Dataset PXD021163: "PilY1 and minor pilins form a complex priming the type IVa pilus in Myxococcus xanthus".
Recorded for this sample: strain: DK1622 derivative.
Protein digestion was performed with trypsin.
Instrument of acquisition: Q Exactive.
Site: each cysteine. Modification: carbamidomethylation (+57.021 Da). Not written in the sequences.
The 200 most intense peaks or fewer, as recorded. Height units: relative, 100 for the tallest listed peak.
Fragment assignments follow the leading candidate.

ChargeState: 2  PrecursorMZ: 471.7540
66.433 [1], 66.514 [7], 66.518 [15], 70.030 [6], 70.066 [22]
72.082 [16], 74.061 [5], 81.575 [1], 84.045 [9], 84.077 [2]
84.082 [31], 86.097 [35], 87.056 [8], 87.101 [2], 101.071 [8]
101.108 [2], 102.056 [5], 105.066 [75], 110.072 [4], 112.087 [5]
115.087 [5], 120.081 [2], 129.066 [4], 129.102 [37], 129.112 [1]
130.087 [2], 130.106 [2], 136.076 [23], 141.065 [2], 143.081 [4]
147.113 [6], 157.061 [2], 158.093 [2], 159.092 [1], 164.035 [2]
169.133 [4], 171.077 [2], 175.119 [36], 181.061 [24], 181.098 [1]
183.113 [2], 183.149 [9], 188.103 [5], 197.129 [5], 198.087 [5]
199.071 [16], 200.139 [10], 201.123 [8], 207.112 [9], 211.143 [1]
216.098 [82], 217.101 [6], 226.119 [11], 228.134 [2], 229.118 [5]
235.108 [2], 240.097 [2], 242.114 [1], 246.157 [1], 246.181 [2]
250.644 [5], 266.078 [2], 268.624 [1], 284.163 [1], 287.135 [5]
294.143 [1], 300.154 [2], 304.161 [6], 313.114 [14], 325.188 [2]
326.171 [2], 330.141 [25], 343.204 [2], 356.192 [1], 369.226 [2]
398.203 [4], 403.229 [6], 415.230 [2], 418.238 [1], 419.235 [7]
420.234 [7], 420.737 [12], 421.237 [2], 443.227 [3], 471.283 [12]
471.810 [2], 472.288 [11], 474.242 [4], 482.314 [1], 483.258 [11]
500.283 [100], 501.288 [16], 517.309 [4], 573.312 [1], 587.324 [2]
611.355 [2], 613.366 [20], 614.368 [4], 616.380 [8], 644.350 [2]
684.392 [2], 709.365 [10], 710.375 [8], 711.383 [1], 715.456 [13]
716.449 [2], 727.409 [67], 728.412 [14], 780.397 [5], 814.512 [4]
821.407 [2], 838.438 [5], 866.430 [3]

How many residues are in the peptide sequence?
The peptide is 8 residues long.

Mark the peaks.
ion	m/z
y(1)	175.119
y(2)	304.161
y(3)	403.229
y(4)	500.283
y(4) 2+	250.644
y(5)	613.366
y(6)	727.409
b(2)	216.098
b(3)	330.141
b(4)	443.227
y(1)-NH3	158.093
y(2)-NH3	287.135
y(4)-NH3	483.258
y(7)-NH3	838.438
y(7)-H2O 2+	419.235
b(2)-H2O	198.087
b(2)-NH3	199.071
b(3)-NH3	313.114
a(2)	188.103
a(4)	415.230
internal-PV-CO	169.133
internal-LP-CO	183.149
internal-PV	197.129
internal-NL-CO	200.139
internal-VE-CO	201.123
internal-LP	211.143
internal-NL	228.134
internal-VE	229.118
internal-NLP	325.188
internal-PVE	326.171
internal-QNL	356.192
immonium P	70.066
immonium V	72.082
immonium E-H2O	84.045
immonium L/I	86.097
immonium N	87.056
immonium Q	101.071
immonium E	102.056
immonium R-NH3	112.087
immonium R	129.112
immonium L/I isotope	87.101
b(2) isotope	217.101
y(4) isotope	501.288
y(5) isotope	614.368
y(6) isotope	728.412

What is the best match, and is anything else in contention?
SQNLPVER [99%]

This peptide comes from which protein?
Hydrolase (MXAN_1138, Q1DD75), residues 245 to 252.